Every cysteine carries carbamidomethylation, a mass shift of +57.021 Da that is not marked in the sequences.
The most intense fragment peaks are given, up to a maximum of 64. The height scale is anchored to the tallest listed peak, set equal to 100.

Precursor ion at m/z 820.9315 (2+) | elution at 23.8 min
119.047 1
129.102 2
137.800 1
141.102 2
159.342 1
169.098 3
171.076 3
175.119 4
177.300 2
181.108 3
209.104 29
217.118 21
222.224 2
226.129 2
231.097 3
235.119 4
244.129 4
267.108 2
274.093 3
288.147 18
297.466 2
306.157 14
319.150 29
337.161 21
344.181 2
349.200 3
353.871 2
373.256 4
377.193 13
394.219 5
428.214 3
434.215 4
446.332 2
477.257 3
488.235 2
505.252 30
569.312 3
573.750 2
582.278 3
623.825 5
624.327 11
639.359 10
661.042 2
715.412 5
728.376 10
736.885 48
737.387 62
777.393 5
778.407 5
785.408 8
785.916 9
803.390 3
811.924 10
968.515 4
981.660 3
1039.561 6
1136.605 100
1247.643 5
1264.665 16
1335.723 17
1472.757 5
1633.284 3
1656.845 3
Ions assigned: y1 +R = 175.12 | y3 +VV = 373.26 | y5 +HE = 639.36 | y8 +TVE = 968.52 | y9 +A = 1039.56 | y10 +P = 1136.61 | y11 +Q = 1264.67 | y13 +HA = 1472.76 | y13++ = 736.89 | y14++ +P = 785.41 | b2 +AP = 169.10 | b3 +H = 306.16 | b4 +A = 377.19 | b5 +Q = 505.25 | y11-NH3 = 1247.64 | y11-H2O++ = 623.83 | y11-NH3++ = 624.33 | y13-NH3++ = 728.38 | b3-H2O = 288.15 | a2 = 141.10 | a4 = 349.20 | a5 = 477.26 | precursor-H2O++ = 811.92 | int. HA-CO = 181.11 | int. HA = 209.10 | int. PH = 235.12 | int. EH = 267.11 | int. HAQ = 337.16 | int. PHAQ = 434.22 | y13++ isotope = 737.39 | y14++ isotope = 785.92
Potential peptides:
#1 APHAQPATVEHEVVR: firm, 99%
Formula: C71H113N23O22 | Taxon: Homo sapiens | Measured neutral mass: 1639.848 Da | Stretches of unproven order: T8-E10, H11-E12

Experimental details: organism=Homo sapiens. The peptides come from proteins digested with trypsin. MS/MS fragmentation: HCD.